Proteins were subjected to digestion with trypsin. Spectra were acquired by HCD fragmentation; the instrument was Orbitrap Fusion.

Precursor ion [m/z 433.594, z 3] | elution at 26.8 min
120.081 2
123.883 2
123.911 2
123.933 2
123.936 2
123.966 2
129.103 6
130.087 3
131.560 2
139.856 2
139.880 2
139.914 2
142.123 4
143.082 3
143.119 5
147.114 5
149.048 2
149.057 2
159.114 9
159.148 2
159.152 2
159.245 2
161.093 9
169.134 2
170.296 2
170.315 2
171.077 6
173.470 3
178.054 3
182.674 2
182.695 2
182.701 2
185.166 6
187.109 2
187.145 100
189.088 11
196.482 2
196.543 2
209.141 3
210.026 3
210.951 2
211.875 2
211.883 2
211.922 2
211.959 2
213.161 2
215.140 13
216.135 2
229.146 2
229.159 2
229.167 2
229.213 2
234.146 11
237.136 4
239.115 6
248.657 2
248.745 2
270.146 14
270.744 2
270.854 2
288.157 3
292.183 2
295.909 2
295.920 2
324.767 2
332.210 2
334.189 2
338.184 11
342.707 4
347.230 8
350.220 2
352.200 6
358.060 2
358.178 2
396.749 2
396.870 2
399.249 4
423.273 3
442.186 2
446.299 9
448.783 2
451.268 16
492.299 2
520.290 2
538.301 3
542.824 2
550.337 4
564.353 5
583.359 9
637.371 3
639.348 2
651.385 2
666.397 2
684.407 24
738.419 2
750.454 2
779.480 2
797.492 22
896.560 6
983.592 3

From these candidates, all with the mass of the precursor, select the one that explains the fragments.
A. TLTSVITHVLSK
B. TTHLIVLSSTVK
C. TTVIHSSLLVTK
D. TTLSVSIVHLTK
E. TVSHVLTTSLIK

Choice A, TLTSVITHVLSK.

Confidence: high, 99%
Fragment ions:
129.103 → y1-18
130.087 → y1-17
147.114 → y1
159.114 → int(SV-28)
161.093 → int(TS-28)
171.077 → int(TS-18)
185.166 → int(VI-28)
187.109 → int(SV)
187.145 → a2
189.088 → int(TS)
209.141 → int(HV-28)
213.161 → int(VI)
215.140 → b2
216.135 → y2-18
234.146 → y2
237.136 → int(HV)
239.115 → int(TH)
270.146 → int(TSV-18)
288.157 → int(TSV)
292.183 → y5^2
334.189 → int(ITH-18)
338.184 → int(THV)
342.707 → y6^2
347.230 → y3
350.220 → int(HVL)
352.200 → int(ITH)
399.249 → y7^2
446.299 → y4
448.783 → y8^2
451.268 → int(VITH)
492.299 → y9^2
542.824 → y10^2
583.359 → y5
666.397 → y6-18
684.407 → y6
779.480 → y7-18
797.492 → y7
896.560 → y8
983.592 → y9